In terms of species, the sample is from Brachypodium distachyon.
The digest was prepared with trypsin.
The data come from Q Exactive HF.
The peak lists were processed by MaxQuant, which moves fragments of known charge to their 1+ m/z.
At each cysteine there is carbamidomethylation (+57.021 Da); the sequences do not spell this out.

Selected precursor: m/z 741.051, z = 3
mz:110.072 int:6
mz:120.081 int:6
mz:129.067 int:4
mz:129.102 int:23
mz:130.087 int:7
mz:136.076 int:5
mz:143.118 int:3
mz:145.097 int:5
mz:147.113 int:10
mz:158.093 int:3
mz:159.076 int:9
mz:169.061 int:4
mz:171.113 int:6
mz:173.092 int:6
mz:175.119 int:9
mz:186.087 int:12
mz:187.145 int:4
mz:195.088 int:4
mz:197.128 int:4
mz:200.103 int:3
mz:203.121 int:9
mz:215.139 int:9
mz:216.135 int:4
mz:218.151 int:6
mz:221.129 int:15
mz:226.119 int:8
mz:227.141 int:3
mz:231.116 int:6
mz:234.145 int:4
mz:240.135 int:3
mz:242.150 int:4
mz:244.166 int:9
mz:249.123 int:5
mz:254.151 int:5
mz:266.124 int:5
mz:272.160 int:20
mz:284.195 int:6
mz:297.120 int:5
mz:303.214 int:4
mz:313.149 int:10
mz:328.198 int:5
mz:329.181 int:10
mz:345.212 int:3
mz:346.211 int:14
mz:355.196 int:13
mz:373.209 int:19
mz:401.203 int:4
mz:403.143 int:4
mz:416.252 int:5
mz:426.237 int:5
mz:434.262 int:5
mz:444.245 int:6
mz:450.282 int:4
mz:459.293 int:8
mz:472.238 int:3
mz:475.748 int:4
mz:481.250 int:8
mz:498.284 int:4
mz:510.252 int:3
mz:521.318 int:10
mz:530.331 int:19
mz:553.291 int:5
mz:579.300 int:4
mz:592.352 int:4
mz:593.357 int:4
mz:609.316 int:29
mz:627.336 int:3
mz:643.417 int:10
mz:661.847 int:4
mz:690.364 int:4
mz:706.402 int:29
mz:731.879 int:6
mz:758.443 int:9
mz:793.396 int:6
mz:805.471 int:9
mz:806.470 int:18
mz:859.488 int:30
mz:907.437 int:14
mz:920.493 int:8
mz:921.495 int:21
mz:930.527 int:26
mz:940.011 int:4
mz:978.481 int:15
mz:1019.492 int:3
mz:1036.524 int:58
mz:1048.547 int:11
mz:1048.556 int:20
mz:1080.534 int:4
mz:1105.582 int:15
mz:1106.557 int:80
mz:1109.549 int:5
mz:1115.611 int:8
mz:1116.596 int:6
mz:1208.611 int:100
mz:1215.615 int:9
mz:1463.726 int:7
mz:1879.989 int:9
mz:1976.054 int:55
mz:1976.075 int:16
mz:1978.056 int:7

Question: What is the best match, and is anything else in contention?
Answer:
* VMIHQPSGGAQGQATDIAIQAK, 99%

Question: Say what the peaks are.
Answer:
110.072 imm(H)
129.102 y1-H2O
130.087 y1-NH3
147.113 y1
186.087 internal GGA
203.121 a2
218.151 y2
231.116 b2
313.149 internal QPS
328.198 y3-H2O
329.181 y3-NH3
346.211 y3
401.203 internal ATDI
459.293 y4
481.250 b4
510.252 internal MIHQ
530.331 y5
609.316 b5
643.417 y6
758.443 y7
793.396 b7
859.488 y8
907.437 b9
930.527 y9
978.481 b10
1106.557 b11
1115.611 y11
1463.726 b15

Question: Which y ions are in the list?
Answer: y1, y2, y3, y4, y5, y6, y7, y8, y9 and y11.